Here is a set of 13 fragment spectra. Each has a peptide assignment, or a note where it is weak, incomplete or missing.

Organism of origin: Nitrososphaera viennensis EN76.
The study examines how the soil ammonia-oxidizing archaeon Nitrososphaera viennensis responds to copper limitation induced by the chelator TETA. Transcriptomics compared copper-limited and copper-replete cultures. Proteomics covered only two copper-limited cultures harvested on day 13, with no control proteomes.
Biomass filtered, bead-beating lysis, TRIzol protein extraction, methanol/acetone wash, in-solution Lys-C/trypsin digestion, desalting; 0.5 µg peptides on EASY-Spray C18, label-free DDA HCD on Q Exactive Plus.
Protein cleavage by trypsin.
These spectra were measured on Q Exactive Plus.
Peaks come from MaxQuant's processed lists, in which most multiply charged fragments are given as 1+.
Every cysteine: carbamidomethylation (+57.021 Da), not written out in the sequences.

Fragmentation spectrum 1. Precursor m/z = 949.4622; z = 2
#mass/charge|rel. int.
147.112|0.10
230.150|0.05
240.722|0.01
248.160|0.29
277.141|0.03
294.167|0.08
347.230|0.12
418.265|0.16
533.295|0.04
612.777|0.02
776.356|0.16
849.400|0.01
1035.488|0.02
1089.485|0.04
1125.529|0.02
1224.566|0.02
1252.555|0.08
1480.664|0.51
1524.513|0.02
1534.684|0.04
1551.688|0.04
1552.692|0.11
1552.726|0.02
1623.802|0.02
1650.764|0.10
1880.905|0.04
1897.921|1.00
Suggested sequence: HRYEFNQNYLDAVTK, 0.99
Assignments: {"y(1)": 147.112, "y(2)": 248.160, "y(3)": 347.230, "y(4)": 418.265, "y(5)": 533.295, "b(2)": 294.167, "b(8)": 1089.485, "b(9)": 1252.555, "b(11)": 1480.664, "b(12)": 1551.688, "b(12)++": 776.356, "b(13)": 1650.764, "y(2)-H2O": 230.150, "b(2)-NH3": 277.141, "b(12)-NH3": 1534.684, "parent": 1897.921}

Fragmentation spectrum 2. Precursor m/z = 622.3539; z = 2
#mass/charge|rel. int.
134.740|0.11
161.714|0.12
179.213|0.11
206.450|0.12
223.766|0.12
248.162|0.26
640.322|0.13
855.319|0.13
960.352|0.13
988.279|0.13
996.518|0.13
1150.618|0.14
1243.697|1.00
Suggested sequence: VGRIEVNVETK, 0.60
Assignments: {"y(2)": 248.162, "parent": 1243.697}

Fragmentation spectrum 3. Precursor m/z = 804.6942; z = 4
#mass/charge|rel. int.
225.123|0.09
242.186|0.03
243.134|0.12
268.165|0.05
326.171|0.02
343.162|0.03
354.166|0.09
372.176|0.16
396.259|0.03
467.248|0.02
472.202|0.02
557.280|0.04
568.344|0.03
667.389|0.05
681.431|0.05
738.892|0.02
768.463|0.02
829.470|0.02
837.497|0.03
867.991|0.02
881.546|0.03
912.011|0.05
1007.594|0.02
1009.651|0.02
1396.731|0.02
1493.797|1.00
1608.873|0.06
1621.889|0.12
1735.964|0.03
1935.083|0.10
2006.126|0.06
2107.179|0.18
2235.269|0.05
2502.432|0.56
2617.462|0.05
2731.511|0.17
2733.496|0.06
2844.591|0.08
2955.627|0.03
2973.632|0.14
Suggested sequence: EIEINDPGLKTAISLKPAVLPNTFGRHER, 0.99
Assignments: {"y(9)++": 557.280, "y(13)": 1493.797, "y(14)": 1621.889, "y(15)++": 867.991, "y(17)": 1935.083, "y(18)": 2006.126, "y(19)": 2107.179, "y(20)": 2235.269, "y(23)": 2502.432, "y(24)": 2617.462, "y(25)": 2731.511, "y(26)": 2844.591, "y(27)": 2973.632, "b(2)": 243.134, "b(3)": 372.176, "y(13)-NH3++": 738.892, "y(27)-H2O": 2955.627, "b(2)-H2O": 225.123, "b(3)-H2O": 354.166, "b(4)-H2O": 467.248, "int(LK)": 242.186, "int(PGL)": 268.165, "int(IND)": 343.162, "int(PGLK)": 396.259, "int(EIND)": 472.202, "int(PGLKTA)": 568.344}

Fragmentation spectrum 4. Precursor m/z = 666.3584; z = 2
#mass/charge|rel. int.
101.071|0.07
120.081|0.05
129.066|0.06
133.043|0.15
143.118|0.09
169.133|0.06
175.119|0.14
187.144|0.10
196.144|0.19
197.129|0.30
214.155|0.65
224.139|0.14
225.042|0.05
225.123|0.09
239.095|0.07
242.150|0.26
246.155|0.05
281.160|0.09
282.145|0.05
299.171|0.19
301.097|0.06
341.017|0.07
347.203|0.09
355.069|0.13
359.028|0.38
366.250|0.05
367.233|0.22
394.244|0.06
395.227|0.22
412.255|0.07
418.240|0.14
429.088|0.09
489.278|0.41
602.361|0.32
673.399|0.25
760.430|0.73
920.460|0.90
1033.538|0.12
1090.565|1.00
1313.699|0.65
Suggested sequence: QLGLCSAIAATAR, 0.99
Assignments: {"y(1)": 175.119, "y(2)": 246.155, "y(3)": 347.203, "y(4)": 418.240, "y(5)": 489.278, "y(6)": 602.361, "y(7)": 673.399, "y(8)": 760.430, "y(9)": 920.460, "y(10)": 1033.538, "y(11)": 1090.565, "b(2)": 242.150, "b(3)": 299.171, "b(4)": 412.255, "b(2)-H2O": 224.139, "b(2)-NH3": 225.123, "b(3)-H2O": 281.160, "b(3)-NH3": 282.145, "b(4)-H2O": 394.244, "b(4)-NH3": 395.227, "a(1)": 101.071, "a(2)": 214.155, "imm. C(cam)": 133.043}

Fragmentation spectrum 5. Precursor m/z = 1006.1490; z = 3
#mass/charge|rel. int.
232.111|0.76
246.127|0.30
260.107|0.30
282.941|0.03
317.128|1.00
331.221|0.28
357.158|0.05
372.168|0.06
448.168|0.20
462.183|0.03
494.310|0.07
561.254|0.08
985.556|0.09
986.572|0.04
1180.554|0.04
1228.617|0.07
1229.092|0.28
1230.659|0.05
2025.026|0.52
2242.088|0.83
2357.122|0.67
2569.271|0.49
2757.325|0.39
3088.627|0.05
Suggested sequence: CVGMLVDGCPAGLQLSEEDIQGQLDRR, 0.90
Assignments: {"y(2)": 331.221, "y(8)": 985.556, "y(18)": 2025.026, "y(20)": 2242.088, "y(21)": 2357.122, "y(23)": 2569.271, "y(25)": 2757.325, "b(2)": 260.107, "b(3)": 317.128, "b(4)": 448.168, "b(5)": 561.254, "a(2)": 232.111}

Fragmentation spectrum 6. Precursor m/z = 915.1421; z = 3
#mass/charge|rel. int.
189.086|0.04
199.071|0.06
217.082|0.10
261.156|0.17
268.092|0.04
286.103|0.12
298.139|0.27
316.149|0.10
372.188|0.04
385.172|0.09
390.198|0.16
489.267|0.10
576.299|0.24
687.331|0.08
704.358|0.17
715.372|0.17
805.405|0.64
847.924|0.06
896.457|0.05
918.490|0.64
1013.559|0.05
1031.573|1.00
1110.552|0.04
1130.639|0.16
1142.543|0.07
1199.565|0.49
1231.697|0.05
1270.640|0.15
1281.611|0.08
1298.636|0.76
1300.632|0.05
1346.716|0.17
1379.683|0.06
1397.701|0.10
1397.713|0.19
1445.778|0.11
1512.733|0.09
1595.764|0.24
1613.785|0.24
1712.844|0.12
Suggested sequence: DTSVGVRPSENGVVDTVIITQSVEGGK, 0.99
Assignments: {"y(3)": 261.156, "y(4)": 390.198, "y(5)": 489.267, "y(6)": 576.299, "y(7)": 704.358, "y(8)": 805.405, "y(9)": 918.490, "y(10)": 1031.573, "y(11)": 1130.639, "y(12)": 1231.697, "y(13)": 1346.716, "y(14)": 1445.778, "b(2)": 217.082, "b(7)": 715.372, "b(11)": 1142.543, "b(12)": 1199.565, "b(13)": 1298.636, "b(14)": 1397.701, "b(15)": 1512.733, "b(16)": 1613.785, "b(17)": 1712.844, "b(25)++": 1270.640, "y(4)-H2O": 372.188, "y(7)-NH3": 687.331, "y(10)-H2O": 1013.559, "b(2)-H2O": 199.071, "b(3)-H2O": 286.103, "b(4)-H2O": 385.172, "b(13)-NH3": 1281.611, "b(14)-H2O": 1379.683, "b(16)-H2O": 1595.764, "b(17)-H2O++": 847.924, "a(2)": 189.086, "int(VDT-H2O)": 298.139, "int(VDT)": 316.149}

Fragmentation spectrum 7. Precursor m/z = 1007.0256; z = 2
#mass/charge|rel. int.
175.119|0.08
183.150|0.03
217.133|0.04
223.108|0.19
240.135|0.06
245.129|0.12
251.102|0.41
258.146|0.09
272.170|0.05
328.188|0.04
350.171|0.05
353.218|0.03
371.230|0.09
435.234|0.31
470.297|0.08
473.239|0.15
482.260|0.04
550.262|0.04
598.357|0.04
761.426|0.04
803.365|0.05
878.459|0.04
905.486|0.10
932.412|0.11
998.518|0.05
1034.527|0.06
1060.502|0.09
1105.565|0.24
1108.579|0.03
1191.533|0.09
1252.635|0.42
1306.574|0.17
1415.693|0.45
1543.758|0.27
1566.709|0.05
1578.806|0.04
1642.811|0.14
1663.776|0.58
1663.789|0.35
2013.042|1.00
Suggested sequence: KELVQYFAENLKDYPR, 0.99
Assignments: {"y(1)": 175.119, "y(2)": 272.170, "y(3)": 435.234, "y(4)": 550.262, "y(7)": 905.486, "y(8)": 1034.527, "y(9)": 1105.565, "y(10)": 1252.635, "y(11)": 1415.693, "y(12)": 1543.758, "y(13)": 1642.811, "y(14)++": 878.459, "b(2)": 258.146, "b(3)": 371.230, "b(4)": 470.297, "b(5)": 598.357, "b(6)": 761.426, "b(9)": 1108.579, "b(13)": 1578.806, "b(2)-H2O": 240.135, "b(3)-H2O": 353.218, "parent-NH3++": 998.518, "parent": 2013.042}

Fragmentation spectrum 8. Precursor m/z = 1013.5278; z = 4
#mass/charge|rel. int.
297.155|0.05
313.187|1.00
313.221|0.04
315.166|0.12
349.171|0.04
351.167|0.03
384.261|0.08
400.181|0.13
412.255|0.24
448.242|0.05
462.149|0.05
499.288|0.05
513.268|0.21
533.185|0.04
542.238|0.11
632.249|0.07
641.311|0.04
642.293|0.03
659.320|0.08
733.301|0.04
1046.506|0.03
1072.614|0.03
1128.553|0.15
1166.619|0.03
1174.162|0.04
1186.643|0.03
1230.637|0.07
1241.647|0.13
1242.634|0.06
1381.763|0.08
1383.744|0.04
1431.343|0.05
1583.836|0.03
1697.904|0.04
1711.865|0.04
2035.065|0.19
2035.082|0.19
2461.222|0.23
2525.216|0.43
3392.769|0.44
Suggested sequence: AQLVSCPGCM(+15.99)AVTSLLALKPLIENNLIDTEHVVVDSK, 0.90
Assignments: {"y(3)": 349.171, "y(4)": 448.242, "y(10)": 1128.553, "y(11)": 1241.647, "y(15)": 1711.865, "y(18)": 2035.065, "y(21)++": 1174.162, "y(31)": 3392.769, "b(3)": 313.187, "b(4)": 412.255, "b(5)": 499.288, "b(6)": 659.320, "b(6)-H2O": 641.311, "b(6)-NH3": 642.293, "a(4)": 384.261, "int(ALK)": 313.221, "int(PGCM(+15.99))": 462.149, "int(PGCM(+15.99)A)": 533.185, "int(PGCM(+15.99)AV)": 632.249}

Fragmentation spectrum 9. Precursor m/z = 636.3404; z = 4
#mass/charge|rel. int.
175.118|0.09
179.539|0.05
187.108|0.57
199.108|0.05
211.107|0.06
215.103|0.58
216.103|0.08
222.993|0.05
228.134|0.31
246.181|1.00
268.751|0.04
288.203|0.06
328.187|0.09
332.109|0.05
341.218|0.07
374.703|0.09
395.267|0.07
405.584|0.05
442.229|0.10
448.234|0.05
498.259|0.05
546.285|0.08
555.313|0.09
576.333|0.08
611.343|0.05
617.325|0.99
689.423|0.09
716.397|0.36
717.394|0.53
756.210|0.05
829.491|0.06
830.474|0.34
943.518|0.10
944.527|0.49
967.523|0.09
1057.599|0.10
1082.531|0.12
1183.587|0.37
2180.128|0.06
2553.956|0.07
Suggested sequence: IGPTDALLHLSQITDDYLKSDVK, 0.90
Assignments: {"y(2)": 246.181, "y(4)": 448.234, "y(5)": 576.333, "y(6)": 689.423, "y(8)": 967.523, "y(9)": 1082.531, "y(10)": 1183.587, "int(TDD)": 332.109, "int(PTDAL)": 498.259}

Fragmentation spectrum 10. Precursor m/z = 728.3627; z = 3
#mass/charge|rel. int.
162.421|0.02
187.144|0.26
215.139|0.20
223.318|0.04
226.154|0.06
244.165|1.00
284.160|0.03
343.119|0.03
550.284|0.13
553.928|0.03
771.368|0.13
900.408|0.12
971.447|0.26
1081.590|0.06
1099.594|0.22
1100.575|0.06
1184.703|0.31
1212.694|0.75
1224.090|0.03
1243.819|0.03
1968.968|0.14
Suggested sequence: SKDADRVAQGALAESGVMSYK, 0.60
Assignments: {"y(7)": 771.368, "y(8)": 900.408, "y(9)": 971.447, "b(11)++": 550.284}

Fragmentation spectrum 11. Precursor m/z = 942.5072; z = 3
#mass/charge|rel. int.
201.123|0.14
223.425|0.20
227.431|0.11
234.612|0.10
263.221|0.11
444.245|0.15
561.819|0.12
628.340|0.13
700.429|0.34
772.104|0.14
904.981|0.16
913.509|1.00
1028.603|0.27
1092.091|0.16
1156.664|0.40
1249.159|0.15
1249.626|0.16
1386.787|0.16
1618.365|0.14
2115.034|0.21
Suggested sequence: TVKDAEIALTHNFGATGASAAVHLFRK, 0.60
Assignments: {"y(5)": 700.429, "y(9)": 1028.603, "y(11)": 1156.664, "y(24)++": 1249.159, "b(2)": 201.123, "b(4)": 444.245}

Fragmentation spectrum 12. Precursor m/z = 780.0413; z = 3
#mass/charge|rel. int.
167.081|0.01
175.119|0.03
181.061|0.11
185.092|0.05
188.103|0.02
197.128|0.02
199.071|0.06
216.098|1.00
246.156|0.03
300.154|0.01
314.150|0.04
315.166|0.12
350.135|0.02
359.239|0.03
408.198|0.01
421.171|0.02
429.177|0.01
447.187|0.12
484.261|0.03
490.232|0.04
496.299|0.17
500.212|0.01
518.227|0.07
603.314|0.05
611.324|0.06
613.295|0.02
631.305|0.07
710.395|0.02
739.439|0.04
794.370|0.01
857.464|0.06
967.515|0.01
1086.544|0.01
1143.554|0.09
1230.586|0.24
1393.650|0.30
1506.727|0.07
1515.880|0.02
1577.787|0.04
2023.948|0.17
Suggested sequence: SQVPSFDALYSGNDFVDHLAR, 0.99
Assignments: {"y(1)": 175.119, "y(2)": 246.156, "y(3)": 359.239, "y(4)": 496.299, "y(5)": 611.324, "y(6)": 710.395, "y(7)": 857.464, "y(10)": 1143.554, "y(11)": 1230.586, "y(12)": 1393.650, "y(13)": 1506.727, "y(18)": 2023.948, "b(2)": 216.098, "b(3)": 315.166, "b(2)-NH3": 199.071, "a(2)": 188.103, "int(PS-H2O)": 167.081, "int(PS)": 185.092, "int(VP)": 197.128, "int(DAL)": 300.154, "int(SFD)": 350.135, "int(SFDA)": 421.171, "int(PSFD)": 447.187, "int(PSFDA)": 518.227, "int(PSFDAL)": 631.305}

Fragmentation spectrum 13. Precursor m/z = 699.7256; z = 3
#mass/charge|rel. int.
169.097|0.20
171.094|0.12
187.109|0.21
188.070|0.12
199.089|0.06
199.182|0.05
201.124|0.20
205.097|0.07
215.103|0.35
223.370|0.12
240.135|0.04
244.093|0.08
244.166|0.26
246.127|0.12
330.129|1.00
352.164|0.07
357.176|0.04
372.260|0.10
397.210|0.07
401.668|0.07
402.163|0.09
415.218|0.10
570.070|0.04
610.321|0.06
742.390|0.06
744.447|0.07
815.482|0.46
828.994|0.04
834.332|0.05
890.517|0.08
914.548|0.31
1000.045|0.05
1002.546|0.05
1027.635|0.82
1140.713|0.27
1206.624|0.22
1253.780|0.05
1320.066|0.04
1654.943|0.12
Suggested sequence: VDDIGTQDLILVALMQKPK, 0.99
Assignments: {"y(2)": 244.166, "y(3)": 372.260, "y(6)": 744.447, "y(7)": 815.482, "y(8)": 914.548, "y(9)": 1027.635, "y(10)": 1140.713, "y(15)": 1654.943, "b(2)": 215.103, "b(3)": 330.129, "a(2)": 187.109, "int(QD)": 244.093, "int(QDL)": 357.176, "int(GTQD)": 402.163}